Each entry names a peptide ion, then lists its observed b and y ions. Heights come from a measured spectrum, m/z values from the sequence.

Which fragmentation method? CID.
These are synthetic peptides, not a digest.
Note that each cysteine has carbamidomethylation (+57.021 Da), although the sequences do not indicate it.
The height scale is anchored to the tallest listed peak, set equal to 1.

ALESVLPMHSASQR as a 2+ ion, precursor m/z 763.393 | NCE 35
303.1775;0.003 <y2>
314.1711;0.015 <b3>
390.2096;0.021 <y3>
401.2031;0.022 <b4>
408.6927;0.007 <y7^2+>
457.2191;0.040 <y8^2+>
461.2467;0.019 <y4>
500.2715;0.059 <b5>
513.7611;0.070 <y9^2+>
533.2735;0.002 <b10^2+>
548.2787;0.079 <y5>
563.2953;0.020 <y10^2+>
606.8113;0.085 <y11^2+>
612.3081;0.008 <b12^2+>
613.3555;0.060 <b6>
671.3326;0.085 <y12^2+>
676.3373;0.009 <b13^2+>
685.3376;0.063 <y6>
710.4083;0.021 <b7>
727.8746;0.026 <y13^2+>
816.3781;0.022 <y7>
841.4488;0.010 <b8>
913.4308;1.000 <y8>
978.5077;0.045 <b9>
1026.5149;0.303 <y9>
1065.5398;0.015 <b10>
1125.5834;0.033 <y10>
1136.5769;0.010 <b11>
1212.6154;0.022 <y11>
1223.6089;0.008 <b12>
1341.6580;0.009 <y12>
1351.6675;0.016 <b13>

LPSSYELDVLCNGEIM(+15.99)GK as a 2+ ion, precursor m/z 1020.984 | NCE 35
298.1761;0.007 <b3>
351.1697;0.216 <y3>
385.2082;0.021 <b4>
464.2537;0.186 <y4>
519.2413;0.037 <y9^2+>
548.2715;0.090 <b5>
568.7756;0.010 <y10^2+>
593.2963;0.067 <y5>
650.3178;0.209 <y6>
677.3141;0.409 <b6>
747.3524;0.092 <y13^2+>
764.3607;0.413 <y7>
790.3981;0.232 <b7>
872.4000;0.051 <y15^2+>
905.4251;0.599 <b8>
915.9161;0.022 <y16^2+>
924.3914;1.000 <y8>
964.4424;0.355 <y17^2+>
1004.4935;0.717 <b9>
1037.4755;0.935 <y9>
1117.5775;0.359 <b10>
1136.5438;0.658 <y10>
1251.5708;0.698 <y11>
1277.6083;0.134 <b11>
1364.6549;0.436 <y12>
1391.6511;0.058 <b12>
1448.6726;0.040 <b13>
1493.6974;0.269 <y13>
1577.7152;0.133 <b14>
1656.7607;0.096 <y14>
1690.7993;0.117 <b15>
1743.7928;0.019 <y15>
1830.8248;0.044 <y16>
1837.8347;0.076 <b16>
1894.8561;0.014 <b17>
1927.8776;0.002 <y17>

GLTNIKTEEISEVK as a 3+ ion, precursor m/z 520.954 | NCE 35
147.1128;0.004 <y1>
171.1128;0.036 <b2>
246.1812;0.128 <y2>
272.1605;0.027 <b3>
288.1736;0.019 <y5^2+>
314.1949;0.002 <b6^2+>
352.6949;0.007 <y6^2+>
364.7187;0.009 <b7^2+>
375.2238;0.017 <y3>
386.2034;0.010 <b4>
417.2162;0.009 <y7^2+>
429.2400;0.026 <b8^2+>
462.2558;0.145 <y4>
467.7400;0.044 <y8^2+>
493.7613;0.056 <b9^2+>
499.2875;0.104 <b5>
531.7875;0.069 <y9^2+>
550.3033;0.021 <b10^2+>
575.3399;0.099 <y5>
588.3295;0.102 <y10^2+>
593.8193;0.021 <b11^2+>
627.3824;0.015 <b6>
645.3510;0.209 <y11^2+>
658.3406;0.019 <b12^2+>
695.8748;1.000 <y12^2+>
704.3825;0.078 <y6>
707.8748;0.016 <b13^2+>
728.4301;0.005 <b7>
752.4169;0.016 <y13^2+>
833.4251;0.010 <y7>
857.4727;0.007 <b8>
934.4728;0.010 <y8>
986.5153;0.015 <b9>
1062.5677;0.001 <y9>
1099.5994;0.001 <b10>

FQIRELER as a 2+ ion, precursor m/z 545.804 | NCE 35
175.1190;0.351 <y1>
273.1634;0.001 <b4^2+>
276.1343;0.290 <b2>
304.1616;0.048 <y2>
337.6847;0.001 <b5^2+>
351.6983;0.025 <y5^2+>
389.2183;0.025 <b3>
394.2267;0.004 <b6^2+>
408.2403;0.078 <y6^2+>
417.2456;0.334 <y3>
458.7480;0.006 <b7^2+>
472.2696;0.053 <y7^2+>
674.3621;0.263 <b5>
702.3893;0.019 <y5>
787.4461;0.168 <b6>
815.4734;0.022 <y6>
916.4887;1.000 <b7>
943.5320;0.004 <y7>

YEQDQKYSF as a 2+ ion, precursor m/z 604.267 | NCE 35
253.1183;0.500 <y2>
293.1132;0.512 <b2>
336.6712;0.016 <y5^2+>
394.1847;0.003 <y6^2+>
416.1816;0.116 <y3>
421.1718;0.204 <b3>
458.2140;0.268 <y7^2+>
478.2114;0.083 <b7^2+>
521.7274;0.608 <b8^2+>
522.7353;0.086 <y8^2+>
536.1987;0.261 <b4>
544.2766;0.307 <y4>
664.2573;0.203 <b5>
672.3351;0.223 <y5>
787.3621;0.425 <y6>
792.3522;0.207 <b6>
915.4207;0.691 <y7>
955.4156;1.000 <b7>
1042.4476;0.401 <b8>
1044.4633;0.032 <y8>

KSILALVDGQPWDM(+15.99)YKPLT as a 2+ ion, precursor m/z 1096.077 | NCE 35
329.2183;0.010 <b3>
330.2024;0.030 <y3>
442.3024;0.043 <b4>
449.2738;0.009 <b9^2+>
458.2973;0.063 <y4>
513.3031;0.090 <b10^2+>
513.3395;0.090 <b5>
621.3607;0.042 <y5>
626.4236;0.176 <b6>
676.3212;0.016 <y11^2+>
712.3826;0.023 <b13^2+>
725.4920;0.347 <b7>
768.3961;0.170 <y6>
783.3689;0.006 <y13^2+>
785.9003;0.033 <b14^2+>
840.5189;0.677 <b8>
867.4320;0.053 <b15^2+>
875.4294;0.036 <y15^2+>
883.4230;0.113 <y7>
897.5404;0.104 <b9>
931.4795;0.188 <b16^2+>
931.9715;0.188 <y16^2+>
980.0059;0.120 <b17^2+>
988.5135;0.044 <y17^2+>
1025.5990;1.000 <b10>
1036.5479;0.316 <b18^2+>
1069.5023;0.121 <y8>
1122.6517;0.031 <b11>
1166.5551;0.716 <y9>
1294.6136;0.032 <y10>
1308.7311;0.152 <b12>
1351.6351;0.648 <y11>
1423.7579;0.274 <b13>
1466.6620;0.333 <y12>
1565.7305;0.173 <y13>
1570.7933;0.077 <b14>
1678.8146;0.118 <y14>
1733.8567;0.104 <b15>
1749.8517;0.068 <y15>
1861.9517;0.173 <b16>
1862.9357;0.121 <y16>
1959.0044;0.001 <b17>

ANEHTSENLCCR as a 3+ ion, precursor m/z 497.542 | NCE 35
168.0784;0.015 <y2^2+>
175.1190;0.316 <y1>
186.0873;0.095 <b2>
248.0938;0.246 <y3^2+>
277.1219;0.014 <b5^2+>
304.6358;0.461 <y4^2+>
315.1299;0.026 <b3>
320.6379;0.044 <b6^2+>
335.1496;1.000 <y2>
361.6573;0.602 <y5^2+>
385.1592;0.298 <b7^2+>
426.1786;0.138 <y6^2+>
442.1807;0.957 <b8^2+>
452.1888;0.126 <b4>
469.6946;0.132 <y7^2+>
495.1802;0.120 <y3>
498.7227;0.058 <b9^2+>
520.2184;0.053 <y8^2+>
553.2365;0.130 <b5>
578.7380;0.244 <b10^2+>
588.7479;0.120 <y9^2+>
608.2643;0.801 <y4>
640.2686;0.163 <b6>
653.2692;0.392 <y10^2+>
658.7534;0.049 <b11^2+>
710.2906;0.223 <y11^2+>
722.3073;0.353 <y5>
769.3111;0.423 <b7>
851.3499;0.015 <y6>
883.3541;0.607 <b8>
938.3818;0.005 <y7>
996.4381;0.135 <b9>
1039.4296;0.005 <y8>
1156.4688;0.004 <b10>